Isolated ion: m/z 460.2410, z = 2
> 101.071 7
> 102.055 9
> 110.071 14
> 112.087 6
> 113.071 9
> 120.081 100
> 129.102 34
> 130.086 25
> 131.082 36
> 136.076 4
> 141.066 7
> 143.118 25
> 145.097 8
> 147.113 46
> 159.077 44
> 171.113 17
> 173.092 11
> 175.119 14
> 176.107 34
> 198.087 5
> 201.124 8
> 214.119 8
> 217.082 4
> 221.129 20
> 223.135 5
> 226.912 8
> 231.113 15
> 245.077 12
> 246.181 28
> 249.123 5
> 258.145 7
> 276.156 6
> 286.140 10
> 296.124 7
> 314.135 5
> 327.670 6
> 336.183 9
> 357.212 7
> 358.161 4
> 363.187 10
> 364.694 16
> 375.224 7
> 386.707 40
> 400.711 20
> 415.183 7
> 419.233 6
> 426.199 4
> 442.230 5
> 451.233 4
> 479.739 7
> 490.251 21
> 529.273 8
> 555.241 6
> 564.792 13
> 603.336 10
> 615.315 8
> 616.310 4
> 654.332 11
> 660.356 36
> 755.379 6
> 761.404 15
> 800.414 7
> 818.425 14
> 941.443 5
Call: TGTGLDEVK (99%)
PTMs: none | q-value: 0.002 | Protein: Neurofilament protein (NF220, Q25388) | Residues: 542-550 | Residues whose order the peaks leave open: none
Interpreted peaks: y1 +K at 147.113 | y2 +V at 246.181 | y3 +E at 375.224 | y4 +D at 490.251 | y5 +L at 603.336 | y6 +G at 660.356 | y7 +T at 761.404 | y8 +G at 818.425 | b2 +TG at 159.077 | y1-H2O at 129.102 | y1-NH3 at 130.086 | y3-H2O at 357.212 | y8-H2O at 800.414 | y8-H2O(2+) at 400.711 | b2-H2O at 141.066 | a2 at 131.082 | p-H2O(2+) at 451.233 | internal-GLD at 286.140 | internal-LDE at 358.161 | internal-GLDE at 415.183 | immonium E at 102.055

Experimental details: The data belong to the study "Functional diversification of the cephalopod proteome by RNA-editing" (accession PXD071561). The biological source of the sample is Doryteuthis pealeii. The proteins had been digested by trypsin. Instrument: Orbitrap Exploris 480, HCD.